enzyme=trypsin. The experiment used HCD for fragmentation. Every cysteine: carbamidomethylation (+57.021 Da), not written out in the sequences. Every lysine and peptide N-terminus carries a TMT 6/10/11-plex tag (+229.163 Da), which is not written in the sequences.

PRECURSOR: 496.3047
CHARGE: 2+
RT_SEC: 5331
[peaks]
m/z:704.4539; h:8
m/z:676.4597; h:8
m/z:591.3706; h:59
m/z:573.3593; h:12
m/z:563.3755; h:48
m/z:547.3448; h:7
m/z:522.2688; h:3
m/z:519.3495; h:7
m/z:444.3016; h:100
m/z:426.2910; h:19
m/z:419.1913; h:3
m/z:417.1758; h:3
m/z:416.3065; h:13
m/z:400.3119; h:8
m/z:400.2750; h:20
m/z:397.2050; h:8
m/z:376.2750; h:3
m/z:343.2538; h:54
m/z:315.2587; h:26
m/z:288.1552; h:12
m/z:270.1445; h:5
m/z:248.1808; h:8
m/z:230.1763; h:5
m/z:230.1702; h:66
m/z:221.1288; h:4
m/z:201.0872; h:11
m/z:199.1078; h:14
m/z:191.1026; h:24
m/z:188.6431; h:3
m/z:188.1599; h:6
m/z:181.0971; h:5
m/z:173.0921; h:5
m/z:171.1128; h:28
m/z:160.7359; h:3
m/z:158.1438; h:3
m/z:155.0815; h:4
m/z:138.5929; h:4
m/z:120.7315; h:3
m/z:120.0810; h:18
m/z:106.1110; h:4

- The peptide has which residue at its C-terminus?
  That is alanine (A).

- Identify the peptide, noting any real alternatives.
  LTFLPTA
How sure: secure, 98%

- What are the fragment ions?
  120.0810: Imm-F | 171.1128: internal-PT-CO | 173.0921: y2-H2O | 181.0971: internal-PT-H2O | 191.1026: y2 | 199.1078: internal-PT | 230.1702: tag ion | 270.1445: y3-H2O | 288.1552: y3 | 315.2587: a1 | 343.2538: b1 | 416.3065: a2 | 426.2910: b2-H2O | 444.3016: b2 | 563.3755: a3 | 573.3593: b3-H2O | 591.3706: b3 | 676.4597: a4 | 704.4539: b4

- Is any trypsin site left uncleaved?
  The peptide contains none.

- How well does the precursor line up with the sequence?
  The computed m/z is 496.3049; the error is therefore -0.4 ppm.

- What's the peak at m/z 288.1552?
  The ion at m/z 288.1552 is y3, corresponding to the last 3 residues (PTA), charge 1+.